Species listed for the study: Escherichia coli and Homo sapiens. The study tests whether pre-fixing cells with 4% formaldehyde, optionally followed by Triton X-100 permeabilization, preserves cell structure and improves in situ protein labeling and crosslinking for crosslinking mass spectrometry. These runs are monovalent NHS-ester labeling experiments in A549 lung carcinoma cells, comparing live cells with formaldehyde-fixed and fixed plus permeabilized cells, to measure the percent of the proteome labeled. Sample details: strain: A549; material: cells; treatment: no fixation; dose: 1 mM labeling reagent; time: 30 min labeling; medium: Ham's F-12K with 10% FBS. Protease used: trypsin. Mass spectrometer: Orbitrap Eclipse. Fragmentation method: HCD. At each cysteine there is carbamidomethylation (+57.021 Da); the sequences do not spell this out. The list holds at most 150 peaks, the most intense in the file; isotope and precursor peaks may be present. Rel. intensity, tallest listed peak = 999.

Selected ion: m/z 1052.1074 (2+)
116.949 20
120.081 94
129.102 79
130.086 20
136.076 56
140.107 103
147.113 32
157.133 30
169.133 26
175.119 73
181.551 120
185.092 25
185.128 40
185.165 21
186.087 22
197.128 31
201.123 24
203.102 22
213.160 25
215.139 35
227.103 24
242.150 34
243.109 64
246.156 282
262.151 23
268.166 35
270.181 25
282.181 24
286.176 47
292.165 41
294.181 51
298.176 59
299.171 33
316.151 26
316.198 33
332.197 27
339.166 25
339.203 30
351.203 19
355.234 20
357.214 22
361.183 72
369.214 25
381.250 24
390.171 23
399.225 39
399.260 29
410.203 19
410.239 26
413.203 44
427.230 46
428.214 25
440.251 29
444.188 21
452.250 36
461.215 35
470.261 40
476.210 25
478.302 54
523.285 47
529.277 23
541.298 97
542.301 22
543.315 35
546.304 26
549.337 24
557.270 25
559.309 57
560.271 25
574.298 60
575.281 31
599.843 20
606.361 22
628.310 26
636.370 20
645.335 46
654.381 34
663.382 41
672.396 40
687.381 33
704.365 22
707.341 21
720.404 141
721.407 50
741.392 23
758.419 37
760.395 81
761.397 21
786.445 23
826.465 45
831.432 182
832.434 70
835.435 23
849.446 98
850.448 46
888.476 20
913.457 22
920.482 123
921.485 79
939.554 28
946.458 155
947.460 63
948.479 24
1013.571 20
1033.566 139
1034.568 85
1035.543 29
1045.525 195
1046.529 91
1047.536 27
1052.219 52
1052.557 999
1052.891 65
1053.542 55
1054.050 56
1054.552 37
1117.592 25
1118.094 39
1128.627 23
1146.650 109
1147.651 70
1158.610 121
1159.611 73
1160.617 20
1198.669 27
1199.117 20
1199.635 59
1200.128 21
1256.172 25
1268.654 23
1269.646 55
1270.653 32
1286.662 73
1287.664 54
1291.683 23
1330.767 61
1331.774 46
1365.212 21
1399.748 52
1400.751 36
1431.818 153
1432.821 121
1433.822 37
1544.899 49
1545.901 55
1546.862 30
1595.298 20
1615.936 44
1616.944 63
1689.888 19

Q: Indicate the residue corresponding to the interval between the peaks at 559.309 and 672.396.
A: Between the peaks lies a gap of 113.087, matching leucine or isoleucine (L/I), for which the residue mass is 113.084.

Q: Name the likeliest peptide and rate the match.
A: TTLTAAITK(prop)ILAEGGGAK(prop)FK
Probability correct: 90%
Close rivals: nothing close

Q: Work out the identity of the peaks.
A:
120.081 → imm F
129.102 → y1-H2O
130.086 → y1-NH3
147.113 → y1
185.092 → b2-H2O
186.087 → internal-GGA
203.102 → b2
243.109 → internal-GGGA
268.166 → internal-LTA-H2O
286.176 → internal-LTA
294.181 → y2
298.176 → b3-H2O
357.214 → internal-LTAA
381.250 → internal-ITK(prop)-H2O
399.225 → b4-H2O
399.260 → internal-ITK(prop)
470.261 → b5-H2O
478.302 → y3
541.298 → b6-H2O
542.301 → b6-H2O isotope
549.337 → y4
559.309 → b6
606.361 → y5
654.381 → b7-H2O
663.382 → y6
672.396 → b7
720.404 → y7
721.407 → y7 isotope
831.432 → y8-H2O
832.434 → y8-H2O isotope
849.446 → y8
850.448 → y8 isotope
920.482 → y9
921.485 → y9 isotope
939.554 → b9-H2O
1033.566 → y10
1034.568 → y10 isotope
1146.650 → y11
1147.651 → y11 isotope
1330.767 → y12
1331.774 → y12 isotope
1431.818 → y13
1432.821 → y13 isotope
1433.822 → y13 2nd isotope
1544.899 → y14
1545.901 → y14 isotope
1615.936 → y15
1616.944 → y15 isotope

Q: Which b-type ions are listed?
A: b2, b6 and b7.